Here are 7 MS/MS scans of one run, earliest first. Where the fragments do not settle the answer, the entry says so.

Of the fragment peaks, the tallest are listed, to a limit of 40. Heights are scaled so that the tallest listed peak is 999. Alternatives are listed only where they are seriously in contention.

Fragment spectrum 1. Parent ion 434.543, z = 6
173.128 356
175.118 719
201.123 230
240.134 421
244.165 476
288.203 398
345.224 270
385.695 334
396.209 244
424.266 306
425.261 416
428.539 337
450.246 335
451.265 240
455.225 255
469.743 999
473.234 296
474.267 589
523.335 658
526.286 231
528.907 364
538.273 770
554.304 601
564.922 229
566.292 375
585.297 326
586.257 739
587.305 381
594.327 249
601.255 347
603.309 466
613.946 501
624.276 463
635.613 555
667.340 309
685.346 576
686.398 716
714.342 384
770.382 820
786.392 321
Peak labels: nothing assigned
Best hit: unassigned

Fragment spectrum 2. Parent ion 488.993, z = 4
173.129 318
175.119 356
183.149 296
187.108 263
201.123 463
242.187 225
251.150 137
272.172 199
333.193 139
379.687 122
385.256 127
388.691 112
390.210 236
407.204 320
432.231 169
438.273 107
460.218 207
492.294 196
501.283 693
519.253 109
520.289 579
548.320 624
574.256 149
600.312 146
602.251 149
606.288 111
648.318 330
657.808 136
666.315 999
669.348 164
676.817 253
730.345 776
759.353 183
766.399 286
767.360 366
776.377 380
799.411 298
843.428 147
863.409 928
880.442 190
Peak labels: nothing assigned
Best hit: unidentified
Several fragments fit a peptide of similar m/z: RSYLTPVRDEESESQR (4+), giving y1 = 175.119; y3 = 390.210; b3 = 407.204; y4 = 519.253; b4 = 520.289; y5 = 606.288

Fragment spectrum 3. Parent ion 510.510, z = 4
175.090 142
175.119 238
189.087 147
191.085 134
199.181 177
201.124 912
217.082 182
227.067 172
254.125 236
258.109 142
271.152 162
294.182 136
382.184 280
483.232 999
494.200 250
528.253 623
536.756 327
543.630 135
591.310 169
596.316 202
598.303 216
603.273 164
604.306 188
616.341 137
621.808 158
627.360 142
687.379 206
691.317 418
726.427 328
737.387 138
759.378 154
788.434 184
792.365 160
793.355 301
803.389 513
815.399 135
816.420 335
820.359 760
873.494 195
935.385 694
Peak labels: nothing assigned
Best hit: unidentified

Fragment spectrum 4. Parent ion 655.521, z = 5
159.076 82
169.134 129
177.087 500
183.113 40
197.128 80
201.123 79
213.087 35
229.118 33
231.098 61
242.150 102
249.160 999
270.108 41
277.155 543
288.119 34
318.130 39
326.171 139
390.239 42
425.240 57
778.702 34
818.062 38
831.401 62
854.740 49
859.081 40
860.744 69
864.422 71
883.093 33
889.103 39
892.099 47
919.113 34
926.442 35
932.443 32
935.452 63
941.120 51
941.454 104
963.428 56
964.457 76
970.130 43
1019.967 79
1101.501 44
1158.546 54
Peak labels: a2 = 249.160; b2 = 277.155; y2 = 177.087; int(PVE) = 326.171; int(PV-CO) = 169.134; int(LQ) = 242.150; y2-H2O = 159.076; int(PV) = 197.128; int(VT) = 201.123; b7 = 964.457; y8 = 831.401; int(TE) = 231.098; int(PVEV) = 425.240; b8 = 1101.501; b3 = 390.239; int(VT-H2O) = 183.113; int(TES) = 318.130; int(PD) = 213.087; y3-H2O = 288.119; int(VE) = 229.118
Best hit: LYLQMWEHYAAGNKPDHM(ox)IKPVEVTESA (weak) or LYLQM(ox)WEHYAAGNKPDHMIKPVEVTESA (very weak)
The peaks do not settle the modification site.

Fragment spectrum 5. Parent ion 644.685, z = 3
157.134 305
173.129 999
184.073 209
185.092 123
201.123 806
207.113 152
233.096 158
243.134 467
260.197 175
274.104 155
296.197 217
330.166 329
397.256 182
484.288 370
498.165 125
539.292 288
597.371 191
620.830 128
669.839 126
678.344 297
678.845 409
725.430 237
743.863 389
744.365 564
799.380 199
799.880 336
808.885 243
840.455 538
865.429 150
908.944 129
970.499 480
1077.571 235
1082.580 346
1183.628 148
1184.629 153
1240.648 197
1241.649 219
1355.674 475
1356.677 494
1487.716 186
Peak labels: nothing assigned
Best hit: not identified

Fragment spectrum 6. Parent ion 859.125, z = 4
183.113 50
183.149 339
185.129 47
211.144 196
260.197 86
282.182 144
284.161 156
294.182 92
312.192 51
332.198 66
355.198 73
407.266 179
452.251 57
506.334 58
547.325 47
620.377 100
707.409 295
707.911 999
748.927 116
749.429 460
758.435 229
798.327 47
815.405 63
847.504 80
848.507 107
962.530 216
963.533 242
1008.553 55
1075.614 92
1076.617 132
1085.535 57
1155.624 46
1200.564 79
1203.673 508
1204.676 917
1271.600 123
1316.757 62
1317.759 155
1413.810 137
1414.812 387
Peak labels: nothing assigned
Best hit: no reliable match

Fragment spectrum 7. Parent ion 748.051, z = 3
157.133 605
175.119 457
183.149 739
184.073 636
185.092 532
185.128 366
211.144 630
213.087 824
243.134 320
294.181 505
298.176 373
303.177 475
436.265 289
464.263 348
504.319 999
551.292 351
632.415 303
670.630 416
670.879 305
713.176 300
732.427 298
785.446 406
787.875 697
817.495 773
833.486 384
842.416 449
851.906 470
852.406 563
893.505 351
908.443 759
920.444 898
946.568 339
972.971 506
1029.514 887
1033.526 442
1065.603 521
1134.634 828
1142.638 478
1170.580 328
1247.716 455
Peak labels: nothing assigned
Best hit: no peptide assigned

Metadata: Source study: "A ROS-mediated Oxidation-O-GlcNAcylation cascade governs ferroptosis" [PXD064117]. Species sampled: Homo sapiens. Conditions of this sample: material: gel band of OGT protein; extract: SDS-PAGE in-gel trypsin digest. Proteins were digested with trypsin. Setup: Orbitrap Fusion Lumos, HCD.